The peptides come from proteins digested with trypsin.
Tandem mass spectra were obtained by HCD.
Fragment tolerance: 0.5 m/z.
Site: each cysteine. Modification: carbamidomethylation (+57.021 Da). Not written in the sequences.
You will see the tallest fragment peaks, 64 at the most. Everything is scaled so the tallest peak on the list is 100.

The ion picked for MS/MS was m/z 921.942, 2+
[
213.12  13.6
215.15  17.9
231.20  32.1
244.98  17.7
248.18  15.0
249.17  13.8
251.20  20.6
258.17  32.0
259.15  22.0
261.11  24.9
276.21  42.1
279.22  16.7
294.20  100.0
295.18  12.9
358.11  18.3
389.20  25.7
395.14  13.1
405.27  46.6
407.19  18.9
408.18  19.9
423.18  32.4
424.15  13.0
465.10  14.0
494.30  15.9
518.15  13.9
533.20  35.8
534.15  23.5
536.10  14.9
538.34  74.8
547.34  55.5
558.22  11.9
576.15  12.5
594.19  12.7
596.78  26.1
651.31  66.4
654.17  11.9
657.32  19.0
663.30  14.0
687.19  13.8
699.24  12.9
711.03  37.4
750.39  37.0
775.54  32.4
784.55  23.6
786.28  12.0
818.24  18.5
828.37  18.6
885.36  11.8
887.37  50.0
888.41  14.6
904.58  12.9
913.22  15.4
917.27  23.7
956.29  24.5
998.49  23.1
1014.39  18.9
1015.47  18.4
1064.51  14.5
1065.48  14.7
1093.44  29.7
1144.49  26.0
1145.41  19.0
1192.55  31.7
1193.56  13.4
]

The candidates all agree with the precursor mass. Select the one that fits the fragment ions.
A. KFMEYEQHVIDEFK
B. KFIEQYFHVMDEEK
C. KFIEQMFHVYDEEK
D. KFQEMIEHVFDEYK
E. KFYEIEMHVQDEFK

A, i.e. KFMEYEQHVIDEFK. A count of matched b and y ions gives 22 for A, 14 for B, 7 for C, 4 for D and 7 for E.

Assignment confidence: very high, 99%
Peak assignments:
- 294.20: y2
- 423.18: y3
- 538.34: y4
- 651.31: y5
- 750.39: y6
- 887.37: y7
- 1015.47: y8
- 1144.49: y9
- 784.55: y12++
- 276.21: b2
- 407.19: b3
- 536.10: b4
- 699.24: b5
- 828.37: b6
- 956.29: b7
- 1093.44: b8
- 547.34: b8++
- 1192.55: b9
- 711.03: b11++
- 998.49: y8-NH3
- 258.17: b2-H2O
- 389.20: b3-H2O
- 518.15: b4-H2O
- 248.18: a2
- 1065.48: a8
- 775.54: b12++ or y12-H2O++
- 424.15: y3 isotope
- 888.41: y7 isotope
- 1145.41: y9 isotope
- 1193.56: b9 isotope